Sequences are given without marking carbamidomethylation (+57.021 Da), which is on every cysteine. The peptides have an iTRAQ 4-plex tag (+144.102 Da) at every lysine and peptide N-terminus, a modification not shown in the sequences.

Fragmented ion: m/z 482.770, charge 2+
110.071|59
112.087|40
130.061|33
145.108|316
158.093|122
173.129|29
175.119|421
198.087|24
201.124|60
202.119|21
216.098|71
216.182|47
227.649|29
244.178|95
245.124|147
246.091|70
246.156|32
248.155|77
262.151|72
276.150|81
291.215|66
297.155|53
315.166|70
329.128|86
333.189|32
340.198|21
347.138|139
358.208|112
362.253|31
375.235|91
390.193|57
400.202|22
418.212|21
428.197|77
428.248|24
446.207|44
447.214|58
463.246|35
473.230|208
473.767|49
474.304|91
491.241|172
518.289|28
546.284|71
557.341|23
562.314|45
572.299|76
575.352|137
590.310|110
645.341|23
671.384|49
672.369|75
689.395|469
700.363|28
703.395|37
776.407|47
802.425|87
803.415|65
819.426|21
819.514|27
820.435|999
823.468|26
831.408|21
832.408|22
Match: MNTVLSR [confident, 99%]
Formula: C37[13C]3H73N12[15N]O12S
Monoisotopic mass: 963.5293 Da
Intensity explained: 58%
Bond coverage: 6 of 6
From protein: Signal peptidase complex subunit 3 (Spcs3, Q6ZWQ7)
Precursor neutral mass: 963.525 Da
Peaks accounted for: 112.087 [R-NH3 immonium]; 145.108 [tag ion]; 158.093 [y1-NH3]; 173.129 [internal-TV-CO]; 175.119 [y1]; 198.087 [internal-NT-H2O]; 201.124 [internal-TV]; 216.098 [internal-NT]; 245.124 [y2-NH3]; 248.155 [a1]; 262.151 [y2]; 276.150 [b1]; 297.155 [internal-NTV-H2O]; 315.166 [internal-NTV]; 358.208 [y3-NH3]; 375.235 [y3]; 390.193 [b2]; 428.248 [internal-NTVL]; 463.246 [a3]; 473.230 [b3-H2O]; 473.767 [precursor-H2O++]; 474.304 [y4]; 491.241 [b3]; 557.341 [y5-H2O]; 562.314 [a4]; 572.299 [b4-H2O]; 575.352 [y5]; 590.310 [b4]; 671.384 [y6-H2O]; 672.369 [y6-NH3]; 689.395 [y6]; 703.395 [b5]

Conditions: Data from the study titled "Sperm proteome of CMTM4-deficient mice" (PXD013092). The specimen is from Mus musculus. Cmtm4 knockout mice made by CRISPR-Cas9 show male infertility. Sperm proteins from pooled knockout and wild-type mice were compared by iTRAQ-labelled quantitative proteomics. The sample: material: sperm; itraq mix: Cmtm4 knockout and wild type. Proteolysis was carried out with trypsin. Source instrument: Q Exactive.